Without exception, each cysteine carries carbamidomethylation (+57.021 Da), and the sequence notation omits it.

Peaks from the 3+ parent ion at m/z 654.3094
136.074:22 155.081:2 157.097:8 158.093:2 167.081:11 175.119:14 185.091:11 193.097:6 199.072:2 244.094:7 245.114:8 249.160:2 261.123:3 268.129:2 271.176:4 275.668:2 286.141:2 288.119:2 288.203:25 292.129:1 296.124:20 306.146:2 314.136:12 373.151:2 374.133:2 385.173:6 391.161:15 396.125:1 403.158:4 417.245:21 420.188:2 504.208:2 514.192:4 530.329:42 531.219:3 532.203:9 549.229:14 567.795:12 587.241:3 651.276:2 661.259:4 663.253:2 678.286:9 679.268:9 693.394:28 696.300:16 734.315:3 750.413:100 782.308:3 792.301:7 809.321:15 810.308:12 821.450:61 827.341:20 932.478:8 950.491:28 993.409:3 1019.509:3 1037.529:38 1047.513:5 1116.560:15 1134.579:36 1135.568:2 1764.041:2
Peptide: TGFNEFMPSEAGYLELR
Match probability: 0.99
Calculated monoisotopic mass: 1959.9037 Da; Share of listed intensity explained: 90%; Bonds covered: 14 of 16; Source protein: P-loop containing nucleoside triphosphate hydrolase protein (SMACR_08099, A0A8S8ZKT5); Measured neutral mass: 1959.906 Da; Order not shown by the fragments: T1-F3
Peak assignments:
immonium Y	136.074
int. PS-CO	157.097
y1-NH3	158.093
int. PS-H2O	167.081
y1	175.119
int. PS	185.091
int. NE	244.094
y2-NH3	271.176
int. SEA	288.119
y2	288.203
int. AGY	292.129
int. PSE-H2O	296.124
b3	306.146
int. PSE	314.136
int. FNE-H2O	373.151
int. PSEA	385.173
int. FNE	391.161
b4-NH3	403.158
y3	417.245
b4	420.188
y4	530.329
b5-H2O	531.219
b5-NH3	532.203
b5	549.229
y10²⁺	567.795
b6-H2O	678.286
b6-NH3	679.268
y5	693.394
b6	696.300
y6	750.413
b7-H2O	809.321
b7-NH3	810.308
y7	821.450
b7	827.341
y8-H2O	932.478
y8	950.491
b9-H2O	993.409
y9-H2O	1019.509
y9	1037.529
y10-H2O	1116.560
y10	1134.579

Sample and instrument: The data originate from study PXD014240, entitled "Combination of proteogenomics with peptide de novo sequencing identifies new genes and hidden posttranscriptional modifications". The analysed material came from Sordaria macrospora. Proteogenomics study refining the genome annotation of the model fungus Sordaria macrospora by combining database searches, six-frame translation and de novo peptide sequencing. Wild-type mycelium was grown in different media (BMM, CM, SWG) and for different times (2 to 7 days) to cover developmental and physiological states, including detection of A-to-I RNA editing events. Sample details: strain: R19027 (wild type); genotype: wild type; genome: PRJNA391581; material: mycelium; time: 7 days; medium: BMM liquid medium; method: trypsin digestion, pH 8. Proteolysis was carried out with trypsin.